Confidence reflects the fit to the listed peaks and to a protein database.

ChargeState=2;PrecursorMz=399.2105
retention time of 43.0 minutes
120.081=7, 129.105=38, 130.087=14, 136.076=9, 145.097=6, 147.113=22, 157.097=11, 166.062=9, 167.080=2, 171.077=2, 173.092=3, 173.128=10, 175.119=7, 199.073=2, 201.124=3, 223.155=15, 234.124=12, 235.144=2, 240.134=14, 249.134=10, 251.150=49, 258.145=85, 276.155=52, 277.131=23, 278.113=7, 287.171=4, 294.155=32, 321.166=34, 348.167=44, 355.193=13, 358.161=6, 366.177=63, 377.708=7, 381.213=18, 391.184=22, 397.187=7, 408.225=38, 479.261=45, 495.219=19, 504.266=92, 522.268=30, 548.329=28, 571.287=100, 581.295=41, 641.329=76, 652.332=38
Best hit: GVHDLEK
Match probability: 80%
Matched peaks:
130.087  y1-NH3
147.113  y1
157.097  b2
258.145  y2-H2O
276.155  y2
294.155  b3
321.166  y5++
358.161  internal DLE
366.177  internal HDL
495.219  internal HDLE
504.266  y4
522.268  b5
641.329  y5

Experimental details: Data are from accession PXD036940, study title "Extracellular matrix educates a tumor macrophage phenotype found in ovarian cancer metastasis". The sample was sourced from Homo sapiens. enzyme=trypsin. The instrument used was Q Exactive.